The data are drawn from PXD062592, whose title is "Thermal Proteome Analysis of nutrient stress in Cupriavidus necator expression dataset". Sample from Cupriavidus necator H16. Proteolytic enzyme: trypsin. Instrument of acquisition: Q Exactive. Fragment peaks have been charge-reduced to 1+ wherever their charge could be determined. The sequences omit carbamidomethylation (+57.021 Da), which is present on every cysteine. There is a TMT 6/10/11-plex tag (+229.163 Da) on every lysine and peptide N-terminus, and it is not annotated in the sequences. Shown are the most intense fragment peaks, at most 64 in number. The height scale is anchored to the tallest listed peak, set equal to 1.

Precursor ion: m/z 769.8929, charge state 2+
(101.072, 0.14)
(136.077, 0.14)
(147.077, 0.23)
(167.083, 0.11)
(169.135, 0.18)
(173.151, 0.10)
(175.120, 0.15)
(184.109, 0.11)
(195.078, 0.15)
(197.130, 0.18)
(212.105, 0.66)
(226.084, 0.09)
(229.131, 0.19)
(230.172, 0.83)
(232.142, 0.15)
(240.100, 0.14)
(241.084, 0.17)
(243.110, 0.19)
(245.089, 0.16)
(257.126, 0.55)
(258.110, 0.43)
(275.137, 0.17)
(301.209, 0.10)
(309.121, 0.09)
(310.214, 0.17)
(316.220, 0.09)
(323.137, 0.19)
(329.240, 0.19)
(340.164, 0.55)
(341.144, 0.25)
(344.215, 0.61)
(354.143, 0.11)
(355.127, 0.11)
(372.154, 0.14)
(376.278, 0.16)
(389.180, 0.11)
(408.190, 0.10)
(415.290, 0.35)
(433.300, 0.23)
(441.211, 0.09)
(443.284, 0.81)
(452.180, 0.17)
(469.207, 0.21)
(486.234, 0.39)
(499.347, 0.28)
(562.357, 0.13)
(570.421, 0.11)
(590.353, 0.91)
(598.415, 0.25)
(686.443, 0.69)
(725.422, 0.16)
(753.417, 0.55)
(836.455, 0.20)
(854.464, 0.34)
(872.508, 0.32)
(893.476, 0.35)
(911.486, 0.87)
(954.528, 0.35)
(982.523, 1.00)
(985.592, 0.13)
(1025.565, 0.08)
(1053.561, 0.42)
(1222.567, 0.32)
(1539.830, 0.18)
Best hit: NVFYTGAAPNQQ
Est. probability: 0.99
Molecular formula: C66[13C]4H104N17[15N]O21
Calculated mass: 1537.7728 Da
Precursor mass error: -1.0 ppm
Explained intensity: 67%
Observed mass: 1537.771 Da
Specificity: one end was not made by the enzyme
Order not shown by the fragments: none
Peak annotations:
(101.072, 0.14) [Q immonium]
(136.077, 0.14) [Y immonium]
(147.077, 0.23) [y1]
(167.083, 0.11) [none]
(169.135, 0.18) [none]
(173.151, 0.10) [none]
(175.120, 0.15) [none]
(184.109, 0.11) [internal-PN-CO]
(195.078, 0.15) [none]
(197.130, 0.18) [none]
(212.105, 0.66) [internal-PN]
(226.084, 0.09) [none]
(229.131, 0.19) [none]
(230.172, 0.83) [cleaved tag]
(232.142, 0.15) [none]
(240.100, 0.14) [none]
(241.084, 0.17) [none]
(243.110, 0.19) [internal-NQ]
(245.089, 0.16) [none]
(257.126, 0.55) [y2-H2O]
(258.110, 0.43) [y2-NH3]
(275.137, 0.17) [y2]
(301.209, 0.10) [none]
(309.121, 0.09) [none]
(310.214, 0.17) [none]
(316.220, 0.09) [a1]
(323.137, 0.19) [none]
(329.240, 0.19) [none]
(340.164, 0.55) [internal-PNQ]
(341.144, 0.25) [none]
(344.215, 0.61) [b1]
(354.143, 0.11) [none]
(355.127, 0.11) [none]
(372.154, 0.14) [y3-NH3]
(376.278, 0.16) [none]
(389.180, 0.11) [y3]
(408.190, 0.10) [none]
(415.290, 0.35) [a2]
(433.300, 0.23) [none]
(441.211, 0.09) [none]
(443.284, 0.81) [b2]
(452.180, 0.17) [none]
(469.207, 0.21) [y4-NH3]
(486.234, 0.39) [y4]
(499.347, 0.28) [none]
(562.357, 0.13) [a3]
(570.421, 0.11) [none]
(590.353, 0.91) [b3]
(598.415, 0.25) [none]
(686.443, 0.69) [none]
(725.422, 0.16) [a4]
(753.417, 0.55) [b4]
(836.455, 0.20) [b5-H2O]
(854.464, 0.34) [b5]
(872.508, 0.32) [none]
(893.476, 0.35) [b6-H2O]
(911.486, 0.87) [b6]
(954.528, 0.35) [a7]
(982.523, 1.00) [b7]
(985.592, 0.13) [none]
(1025.565, 0.08) [a8]
(1053.561, 0.42) [b8]
(1222.567, 0.32) [none]
(1539.830, 0.18) [none]